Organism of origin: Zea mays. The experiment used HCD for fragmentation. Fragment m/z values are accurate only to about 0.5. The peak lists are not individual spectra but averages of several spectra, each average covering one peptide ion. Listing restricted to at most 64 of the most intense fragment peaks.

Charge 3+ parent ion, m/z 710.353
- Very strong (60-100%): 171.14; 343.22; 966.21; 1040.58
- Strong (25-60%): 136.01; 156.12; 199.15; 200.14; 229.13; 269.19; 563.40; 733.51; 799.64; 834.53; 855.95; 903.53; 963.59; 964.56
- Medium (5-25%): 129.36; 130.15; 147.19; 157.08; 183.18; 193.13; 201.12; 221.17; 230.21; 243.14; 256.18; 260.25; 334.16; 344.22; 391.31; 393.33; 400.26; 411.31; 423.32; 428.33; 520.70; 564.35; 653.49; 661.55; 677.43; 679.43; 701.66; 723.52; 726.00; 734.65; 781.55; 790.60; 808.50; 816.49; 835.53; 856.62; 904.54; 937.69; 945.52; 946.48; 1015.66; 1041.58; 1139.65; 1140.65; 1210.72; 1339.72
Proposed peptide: VVGYLEEEAVHSYTEYLK
ID confidence: near certain, 99%
Modifications: none; Chemical formula: C98H145N21O32; Explained intensity: 48%; Backbone bonds with an ion: 15 of 17
Matched peaks:
  171.14 a2
  966.21 y16++
  1040.58 y8
  136.01 Y immonium
  199.15 b2
  903.53 y7
  799.64 y13++
  855.95 y14++
  1041.58 y8 M+1
  790.60 b7 or y13-H2O++
  1139.65 y9
  1210.72 y10
  147.19 y1
  726.00 y12-H2O++
  904.54 y7 M+1
  256.18 b3
  423.32 y3
  260.25 y2
  1339.72 y11
  677.43 y17+++
  1015.66 y17++
  816.49 y6
  653.49 y5
  661.55 b6 or y11-H2O++
  937.69 y15++
  391.31 a4
  1140.65 y9 M+1